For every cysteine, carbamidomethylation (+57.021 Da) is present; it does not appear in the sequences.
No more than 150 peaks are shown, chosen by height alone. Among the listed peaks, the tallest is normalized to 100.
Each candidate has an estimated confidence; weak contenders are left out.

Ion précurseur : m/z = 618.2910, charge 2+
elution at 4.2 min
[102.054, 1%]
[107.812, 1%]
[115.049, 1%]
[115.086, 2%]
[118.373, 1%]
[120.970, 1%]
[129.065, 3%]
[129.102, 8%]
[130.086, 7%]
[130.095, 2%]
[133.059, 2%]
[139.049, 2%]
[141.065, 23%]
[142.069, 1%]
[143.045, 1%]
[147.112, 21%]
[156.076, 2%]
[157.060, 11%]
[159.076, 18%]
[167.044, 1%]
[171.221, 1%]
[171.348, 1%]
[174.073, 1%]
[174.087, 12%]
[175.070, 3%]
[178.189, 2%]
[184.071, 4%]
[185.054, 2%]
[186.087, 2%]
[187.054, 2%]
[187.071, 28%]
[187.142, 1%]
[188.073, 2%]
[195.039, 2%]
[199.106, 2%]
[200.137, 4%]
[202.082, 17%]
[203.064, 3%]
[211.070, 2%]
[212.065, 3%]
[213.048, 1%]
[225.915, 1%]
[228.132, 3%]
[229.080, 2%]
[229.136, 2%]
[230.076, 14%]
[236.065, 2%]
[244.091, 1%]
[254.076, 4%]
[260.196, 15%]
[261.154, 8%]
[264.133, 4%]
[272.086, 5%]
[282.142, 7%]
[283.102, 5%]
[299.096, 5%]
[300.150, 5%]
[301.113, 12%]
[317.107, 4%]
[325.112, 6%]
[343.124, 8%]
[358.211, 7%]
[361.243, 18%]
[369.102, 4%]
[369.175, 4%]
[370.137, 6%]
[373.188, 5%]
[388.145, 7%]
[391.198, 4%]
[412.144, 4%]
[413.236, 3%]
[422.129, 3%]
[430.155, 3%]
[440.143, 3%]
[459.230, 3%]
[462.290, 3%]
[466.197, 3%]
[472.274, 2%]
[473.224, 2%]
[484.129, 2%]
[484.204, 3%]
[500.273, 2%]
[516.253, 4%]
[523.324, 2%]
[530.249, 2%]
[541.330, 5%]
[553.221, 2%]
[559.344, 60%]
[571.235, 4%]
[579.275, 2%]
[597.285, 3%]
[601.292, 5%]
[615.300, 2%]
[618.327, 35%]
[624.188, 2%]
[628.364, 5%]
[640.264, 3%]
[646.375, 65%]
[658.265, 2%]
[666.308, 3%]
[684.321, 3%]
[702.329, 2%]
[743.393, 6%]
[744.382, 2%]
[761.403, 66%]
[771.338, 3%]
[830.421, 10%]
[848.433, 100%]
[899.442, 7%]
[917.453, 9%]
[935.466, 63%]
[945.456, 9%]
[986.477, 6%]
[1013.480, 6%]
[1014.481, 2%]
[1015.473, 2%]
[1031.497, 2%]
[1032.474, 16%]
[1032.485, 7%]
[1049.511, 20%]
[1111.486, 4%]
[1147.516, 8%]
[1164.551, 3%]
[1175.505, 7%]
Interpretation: ADNSSDSPTTLK, probability 99%
PTMs: none; Chemical formula: C49H82N14O23; Theoretical neutral mass: 1234.5677 Da
Peaks accounted for: y1-H2O 129.102, y1-NH3 130.086, y1 147.112, internal SS-H2O 157.060, a2 159.076, internal NS-CO 174.087, internal SS 175.070, internal NS-H2O 184.071, internal SD-H2O 185.054, b2 187.071, b2 iso1 188.073, internal PT 199.106, internal NS 202.082, internal SD 203.064, internal DN 230.076, y2 260.196, b3-H2O 283.102, internal DNS-H2O 299.096, b3 301.113, internal DNS 317.107, y3 361.243, b4-H2O 370.137, b4 388.145, internal PTTL 413.236, y9-H2O²⁺ 459.230, y4 462.290, y10-H2O²⁺ 516.253, y5-H2O 541.330, y5 559.344, y6-H2O 628.364, y6 646.375, y7-H2O 743.393, y7-NH3 744.382, y7 761.403, y8-H2O 830.421, y8 848.433, y9-H2O 917.453, y9 935.466, y10-H2O 1031.497, y10-NH3 1032.485, y10 1049.511, y11-NH3 1147.516

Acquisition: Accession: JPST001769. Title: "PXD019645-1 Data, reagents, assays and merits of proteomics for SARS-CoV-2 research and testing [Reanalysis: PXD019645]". The data also served to build spectral libraries for DIA and PRM assays of SARS-CoV-2 proteins. The peptides result from digestion with trypsin. The instrument used was Orbitrap Fusion Lumos.